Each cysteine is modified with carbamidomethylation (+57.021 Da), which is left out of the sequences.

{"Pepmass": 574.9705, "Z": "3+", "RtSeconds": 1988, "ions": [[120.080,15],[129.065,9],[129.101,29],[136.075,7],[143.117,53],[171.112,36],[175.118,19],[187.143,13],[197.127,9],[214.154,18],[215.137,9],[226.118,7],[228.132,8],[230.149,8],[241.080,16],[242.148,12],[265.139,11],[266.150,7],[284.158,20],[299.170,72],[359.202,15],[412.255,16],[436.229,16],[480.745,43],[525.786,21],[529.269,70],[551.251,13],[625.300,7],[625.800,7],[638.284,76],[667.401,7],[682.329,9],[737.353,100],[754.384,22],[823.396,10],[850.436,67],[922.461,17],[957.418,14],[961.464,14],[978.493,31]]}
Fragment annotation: y1 = 175.12, y5++ = 284.16, y3 = 359.20, b9++ = 412.26, b7 = 667.40, y6 = 682.33, y9 = 957.42
Plausible peptides:
* KPSIAAVVGSMDAHPSR: 0.90
Modifications: none; Molecular formula: C73H123N23O23S; Error: +0.8 ppm; Bonds covered: 7 of 16; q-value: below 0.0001; Observed mass: 1721.890 Da

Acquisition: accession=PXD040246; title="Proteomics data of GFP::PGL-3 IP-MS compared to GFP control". Organism: Caenorhabditis elegans. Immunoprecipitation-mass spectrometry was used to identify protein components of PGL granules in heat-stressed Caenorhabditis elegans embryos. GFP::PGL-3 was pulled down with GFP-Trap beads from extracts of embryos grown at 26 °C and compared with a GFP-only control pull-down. Recorded for this sample: material: embryos; treatment: heat stress (26 °C); extract: GFP-Trap immunoprecipitation. Peptides were generated by digestion with trypsin. Mass spectrometer: Orbitrap Exploris 480. Fragmentation method: HCD.